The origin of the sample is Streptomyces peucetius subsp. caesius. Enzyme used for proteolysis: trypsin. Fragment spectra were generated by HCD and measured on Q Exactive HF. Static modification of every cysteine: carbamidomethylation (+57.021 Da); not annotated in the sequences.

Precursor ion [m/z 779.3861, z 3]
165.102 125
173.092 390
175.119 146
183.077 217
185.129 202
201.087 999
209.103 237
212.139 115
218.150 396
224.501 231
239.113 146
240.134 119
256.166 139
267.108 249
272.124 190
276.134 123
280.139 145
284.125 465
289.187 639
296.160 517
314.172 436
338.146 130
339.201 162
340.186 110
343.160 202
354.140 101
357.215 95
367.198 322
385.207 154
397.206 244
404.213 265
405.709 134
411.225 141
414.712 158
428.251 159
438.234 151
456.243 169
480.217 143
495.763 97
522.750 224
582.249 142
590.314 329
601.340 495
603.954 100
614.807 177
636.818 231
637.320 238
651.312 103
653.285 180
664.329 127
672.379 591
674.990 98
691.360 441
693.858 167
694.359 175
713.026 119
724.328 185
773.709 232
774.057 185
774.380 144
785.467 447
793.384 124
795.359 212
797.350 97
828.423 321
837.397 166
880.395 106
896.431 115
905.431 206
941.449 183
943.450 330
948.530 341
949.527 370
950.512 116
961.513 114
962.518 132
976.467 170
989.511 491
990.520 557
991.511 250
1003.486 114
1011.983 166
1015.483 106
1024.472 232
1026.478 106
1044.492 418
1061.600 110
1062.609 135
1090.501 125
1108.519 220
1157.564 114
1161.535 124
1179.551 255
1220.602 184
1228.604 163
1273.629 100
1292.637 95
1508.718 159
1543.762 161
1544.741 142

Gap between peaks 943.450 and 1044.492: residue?
The match is threonine (T): gap 101.042, residue mass 101.048.

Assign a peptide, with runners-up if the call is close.
EALAAAHESLDALTDHTSVDAAK [confident]

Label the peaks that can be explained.
a2 173.092, b2-H2O 183.077, internal AL 185.129, b2 201.087, internal AH 209.103, y2 218.150, internal HT 239.113, internal ALA 256.166, internal HE 267.108, internal AAH 280.139, y3 289.187, b3-H2O 296.160, b3 314.172, internal AHE 338.146, internal HES 354.140, a4 357.215, b4-H2O 367.198, b4 385.207, y4 404.213, y8-H2O^2 405.709, y8^2 414.712, a5 428.251, b5-H2O 438.234, b5 456.243, y10^2 522.750, y6 590.314, y12^2 614.807, b7 664.329, y20^3 674.990, y7 691.360, precursor-NH3^3 773.709, b8 793.384, y8 828.423, y17-H2O^2 896.431, y17^2 905.431, y9 943.450, y19^2 976.467, y20-NH3^2 1003.486, y20^2 1011.983, b20-H2O^2 1015.483, b20^2 1024.472, y10-H2O 1026.478, y10 1044.492, b11-H2O 1090.501, b11 1108.519, y11 1157.564, b12-H2O 1161.535, b12 1179.551, y12 1228.604, b13 1292.637, b15 1508.718, y15 1543.762
Likely co-fragmented peptide: HLRPVAEGEPGELYIAGGQLAR (3+), giving y1 175.119, y6 601.340, y7 672.379, b9 989.511, y10 1061.600